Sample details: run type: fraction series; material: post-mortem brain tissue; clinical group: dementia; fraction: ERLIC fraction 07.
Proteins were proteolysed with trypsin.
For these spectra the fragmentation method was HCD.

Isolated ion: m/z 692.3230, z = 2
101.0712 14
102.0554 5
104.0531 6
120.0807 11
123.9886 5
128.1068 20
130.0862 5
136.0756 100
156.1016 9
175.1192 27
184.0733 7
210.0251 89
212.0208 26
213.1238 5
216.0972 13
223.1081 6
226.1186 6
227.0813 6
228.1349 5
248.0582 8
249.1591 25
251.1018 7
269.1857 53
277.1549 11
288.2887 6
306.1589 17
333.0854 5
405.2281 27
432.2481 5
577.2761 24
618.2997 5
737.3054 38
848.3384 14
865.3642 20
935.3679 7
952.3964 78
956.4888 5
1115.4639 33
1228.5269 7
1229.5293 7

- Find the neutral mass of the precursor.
  1382.631 Da, which is the difference m/z − 1.00728 multiplied by 2.

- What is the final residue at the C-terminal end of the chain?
  Residue: arginine (R).

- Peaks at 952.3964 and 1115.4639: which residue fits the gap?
  Difference 163.0675, in line with tyrosine (Y) (residue mass 163.0633).

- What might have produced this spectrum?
  [Acetyl]-ILYSQC[Carbamidomethyl]GDVMR (high, 99%)

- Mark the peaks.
  101.0712 (imm(Q)); 104.0531 (imm(M)); 128.1068 (a1); 136.0756 (imm(Y)); 156.1016 (b1); 175.1192 (y1); 216.0972 (internal SQ); 223.1081 (internal YS-28); 249.1591 (internal LY-28); 251.1018 (internal YS); 269.1857 (b2); 277.1549 (internal LY); 306.1589 (y2); 333.0854 (internal C[Carbamidomethyl]GD); 405.2281 (y3); 432.2481 (b3); 577.2761 (y5); 737.3054 (y6); 848.3384 (y7-17); 865.3642 (y7); 935.3679 (y8-17); 952.3964 (y8); 1115.4639 (y9)

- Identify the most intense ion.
  That peak, m/z 136.0756, is imm(Y): the immonium ion of tyrosine.

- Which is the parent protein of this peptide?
  Myosin light chain 6B (MYL6B, P14649), residues 84 to 94 (other genes whose proteins hold it: 1).

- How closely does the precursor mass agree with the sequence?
  That is an error of -0.6 ppm, since the calculated m/z is 692.3234.